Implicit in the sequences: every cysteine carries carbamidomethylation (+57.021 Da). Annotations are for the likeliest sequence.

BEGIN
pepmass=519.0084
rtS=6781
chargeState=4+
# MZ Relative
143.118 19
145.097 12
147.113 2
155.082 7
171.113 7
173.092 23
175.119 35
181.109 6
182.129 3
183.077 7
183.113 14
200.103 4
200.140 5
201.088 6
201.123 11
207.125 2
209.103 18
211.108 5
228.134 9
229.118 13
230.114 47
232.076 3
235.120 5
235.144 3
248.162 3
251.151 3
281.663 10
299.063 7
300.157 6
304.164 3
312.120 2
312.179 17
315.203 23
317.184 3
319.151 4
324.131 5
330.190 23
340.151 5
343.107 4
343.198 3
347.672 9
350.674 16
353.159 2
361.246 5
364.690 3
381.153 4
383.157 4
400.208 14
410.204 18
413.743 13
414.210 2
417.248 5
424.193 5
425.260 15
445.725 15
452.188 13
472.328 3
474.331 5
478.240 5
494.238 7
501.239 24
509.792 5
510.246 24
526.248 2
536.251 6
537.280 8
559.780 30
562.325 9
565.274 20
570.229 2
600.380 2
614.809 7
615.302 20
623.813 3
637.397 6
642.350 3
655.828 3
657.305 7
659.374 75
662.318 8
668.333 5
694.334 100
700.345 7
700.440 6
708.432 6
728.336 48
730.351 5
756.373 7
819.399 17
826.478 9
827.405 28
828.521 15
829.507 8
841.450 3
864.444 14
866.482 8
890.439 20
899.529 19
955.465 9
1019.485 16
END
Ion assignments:
| m/z | ion |
|---|---|
| 175.119 | y1 +R |
| 312.179 | y2 +H |
| 425.260 | y3 +L |
| 562.325 | y4 +H |
| 281.663 | y4++ |
| 659.374 | y5 +P |
| 330.190 | y5++ |
| 819.399 | y6 +C |
| 410.204 | y6++ |
| 890.439 | y7 +A |
| 445.725 | y7++ |
| 1019.485 | y8 +E |
| 510.246 | y8++ |
| 559.780 | y9++ +V |
| 623.813 | y10++ +Q |
| 200.103 | b3 +AGA |
| 452.188 | b5 +DH |
| 565.274 | b6 +I |
| 728.336 | b7 +Y |
| 827.405 | b8 +V |
| 414.210 | b8++ |
| 955.465 | b9 +Q |
| 478.240 | b9++ |
| 642.350 | y5-NH3 |
| 501.239 | y8-H2O++ |
| 614.809 | y10-H2O++ |
| 615.302 | y10-NH3++ |
| 424.193 | a5 |
| 537.280 | a6 |
| 700.345 | a7 |
| 173.092 | int EA-CO |
| 183.077 | int EA-H2O |
| 200.140 | int VQ-CO |
| 201.088 | int EA |
| 201.123 | int VE-CO |
| 207.125 | int PH-CO |
| 211.108 | int VE-H2O |
| 228.134 | int VQ |
| 229.118 | int VE |
| 232.076 | int AC |
| 235.120 | int PH |
| 251.151 | int HI |
| 300.157 | int VEA |
| 324.131 | int ADH |
| 381.153 | int GADH |
Match: AGADHIYVQVEACPHLHR
Conf.: very strong
PTMs: only the fixed ones | Formula: C90H137N29O26S | Calculated mass: 2072.0010 Da | Backbone bonds with an ion: 14 of 17 | Measured neutral mass: 2072.004 Da

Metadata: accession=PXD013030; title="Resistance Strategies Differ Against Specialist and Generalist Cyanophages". Experimental condition: organism: Synechococcus; treatment: cyanophage infection. Digested with trypsin. Run on Q Exactive, fragmented with HCD.